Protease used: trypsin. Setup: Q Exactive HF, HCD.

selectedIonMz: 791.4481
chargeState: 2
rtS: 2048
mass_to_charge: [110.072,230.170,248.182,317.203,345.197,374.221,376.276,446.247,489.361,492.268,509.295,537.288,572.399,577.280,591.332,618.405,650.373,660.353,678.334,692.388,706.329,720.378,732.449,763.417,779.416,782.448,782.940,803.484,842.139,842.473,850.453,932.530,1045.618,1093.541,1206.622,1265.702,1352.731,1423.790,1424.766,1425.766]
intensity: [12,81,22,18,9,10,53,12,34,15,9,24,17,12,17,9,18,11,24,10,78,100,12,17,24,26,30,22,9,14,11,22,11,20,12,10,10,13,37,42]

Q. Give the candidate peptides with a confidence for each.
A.
  (tmt)-SGYIEANELK(tmt) (confidence 99%)

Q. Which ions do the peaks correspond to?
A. {"cleaved tag": 230.170, "b1": 317.203, "b2": 374.221, "y1": 376.276, "y2": 489.361, "a3": 509.295, "b3": 537.288, "y3": 618.405, "b4": 650.373, "y4": 732.449, "b5": 779.416, "prec-H2O²⁺": 782.448, "prec-NH3²⁺": 782.940, "y5": 803.484, "b6": 850.453, "y6": 932.530, "y7": 1045.618, "b8": 1093.541, "b9": 1206.622, "y9": 1265.702}